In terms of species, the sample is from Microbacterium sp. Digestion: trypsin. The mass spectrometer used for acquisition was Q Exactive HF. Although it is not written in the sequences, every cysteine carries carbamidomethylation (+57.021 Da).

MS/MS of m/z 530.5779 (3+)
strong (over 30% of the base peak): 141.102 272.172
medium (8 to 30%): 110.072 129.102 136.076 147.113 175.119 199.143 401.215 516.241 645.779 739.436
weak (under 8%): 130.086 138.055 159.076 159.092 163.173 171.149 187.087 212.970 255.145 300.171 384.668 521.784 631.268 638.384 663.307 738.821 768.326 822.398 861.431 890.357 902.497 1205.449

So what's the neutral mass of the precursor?
The calculation (m/z − 1.00728) × 3 returns 1588.712 Da.

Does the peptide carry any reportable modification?
The answer is no.

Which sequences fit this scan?
1. LWNDRHHDDEPR [secure, 99%]

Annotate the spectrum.
110.07 (immonium H), 159.09 (immonium W), 175.12 (y1), 255.15 (y2-NH3), 272.17 (y2), 300.17 (b2), 384.67 (y6^2+), 401.22 (y3), 516.24 (y4), 631.27 (y5), 645.78 (y10^2+), 738.82 (y11^2+), 768.33 (y6), 822.40 (b6)

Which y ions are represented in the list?
y1, y2, y3, y4, y5, y6, y10 and y11.

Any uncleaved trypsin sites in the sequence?
Missed after R5; count 1.

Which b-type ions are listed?
b2 and b6.